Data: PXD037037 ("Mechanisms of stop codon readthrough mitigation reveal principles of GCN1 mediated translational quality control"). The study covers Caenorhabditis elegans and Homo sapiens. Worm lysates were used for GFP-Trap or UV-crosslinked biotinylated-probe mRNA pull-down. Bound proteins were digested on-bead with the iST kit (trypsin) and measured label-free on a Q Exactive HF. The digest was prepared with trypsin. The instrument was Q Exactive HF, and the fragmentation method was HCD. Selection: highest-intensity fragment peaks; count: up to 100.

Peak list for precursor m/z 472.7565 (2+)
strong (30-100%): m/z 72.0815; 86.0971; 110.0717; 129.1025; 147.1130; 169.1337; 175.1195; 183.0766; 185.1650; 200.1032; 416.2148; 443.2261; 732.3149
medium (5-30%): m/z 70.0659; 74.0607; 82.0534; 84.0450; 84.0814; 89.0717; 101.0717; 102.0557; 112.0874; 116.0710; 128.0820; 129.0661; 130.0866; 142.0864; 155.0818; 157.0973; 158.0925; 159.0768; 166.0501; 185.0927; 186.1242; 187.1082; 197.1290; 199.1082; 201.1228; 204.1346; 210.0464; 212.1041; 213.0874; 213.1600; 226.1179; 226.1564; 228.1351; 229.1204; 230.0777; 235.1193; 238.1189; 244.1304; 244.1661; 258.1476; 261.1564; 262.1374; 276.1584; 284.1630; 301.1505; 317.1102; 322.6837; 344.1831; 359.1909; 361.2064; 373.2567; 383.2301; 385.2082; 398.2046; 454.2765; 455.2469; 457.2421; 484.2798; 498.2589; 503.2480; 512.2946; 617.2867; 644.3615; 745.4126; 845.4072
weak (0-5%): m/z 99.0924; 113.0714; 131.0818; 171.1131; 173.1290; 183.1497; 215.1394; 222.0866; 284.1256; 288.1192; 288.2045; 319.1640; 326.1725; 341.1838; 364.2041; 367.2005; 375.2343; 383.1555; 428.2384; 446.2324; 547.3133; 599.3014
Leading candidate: AQTPK[+58.0055]VDK (confidence 75%); or something unlisted (confidence 25%)
Observed mass: 943.498 Da
Marked peaks:
70.0659 immonium P
72.0815 immonium V
74.0607 immonium T
84.0450 immonium Q-NH3
84.0814 immonium K-NH3
101.0717 immonium Q
129.1025 y1-H2O
130.0866 y1-NH3
147.1130 y1
183.0766 b2-NH3
200.1032 b2
244.1304 y2-H2O
262.1374 y2
284.1256 b3-NH3
301.1505 b3
322.6837 y5++
344.1831 y3-NH3
361.2064 y3
364.2041 y6-H2O++
367.2005 int. TPK[+58.0055]-H2O
383.2301 int. PK[+58.0055]V
385.2082 int. TPK[+58.0055]
398.2046 b4
428.2384 y7-H2O++
484.2798 int. TPK[+58.0055]V
498.2589 int. PK[+58.0055]VD
547.3133 y4
644.3615 y5
745.4126 y6